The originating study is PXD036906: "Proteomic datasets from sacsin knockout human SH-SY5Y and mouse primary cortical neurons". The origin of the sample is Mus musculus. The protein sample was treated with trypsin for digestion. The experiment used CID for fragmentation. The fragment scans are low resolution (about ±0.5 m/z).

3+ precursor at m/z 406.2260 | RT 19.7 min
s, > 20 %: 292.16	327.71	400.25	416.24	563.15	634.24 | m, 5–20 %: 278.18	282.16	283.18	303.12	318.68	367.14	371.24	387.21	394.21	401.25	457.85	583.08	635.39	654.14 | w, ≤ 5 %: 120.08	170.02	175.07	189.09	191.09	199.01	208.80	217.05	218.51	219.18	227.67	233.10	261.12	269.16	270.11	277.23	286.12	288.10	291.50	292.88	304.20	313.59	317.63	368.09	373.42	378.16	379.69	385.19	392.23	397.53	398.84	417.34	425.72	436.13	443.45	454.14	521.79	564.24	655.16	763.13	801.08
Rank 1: [+229.1629]-HSEAFLQR 99%
Calculated monoisotopic mass: 1215.6563 Da | Precursor error: -0.1 ppm | Bond coverage: 7 of 7 | Neutral mass: 1215.656 Da | Order not shown by the fragments: none
Peak labels: [(400.25, "parent-18^3"), (327.71, "b4^2"), (292.16, "b3^2"), (416.24, "y3"), (634.24, "y5"), (563.15, "y4"), (367.14, "b1"), (283.18, "b3-18^2"), (303.12, "y2"), (654.14, "b4"), (318.68, "b4-18^2"), (282.16, "y4^2"), (583.08, "b3"), (457.85, "b6^2"), (635.39, "y5 M+1"), (227.67, "b2^2"), (454.14, "b2"), (425.72, "y7^2"), (564.24, "y4 M+1"), (317.63, "y5^2"), (417.34, "y3 M+1"), (175.07, "y1"), (120.08, "imm. F"), (521.79, "b7^2"), (655.16, "b4 M+1"), (368.09, "b1 M+1")]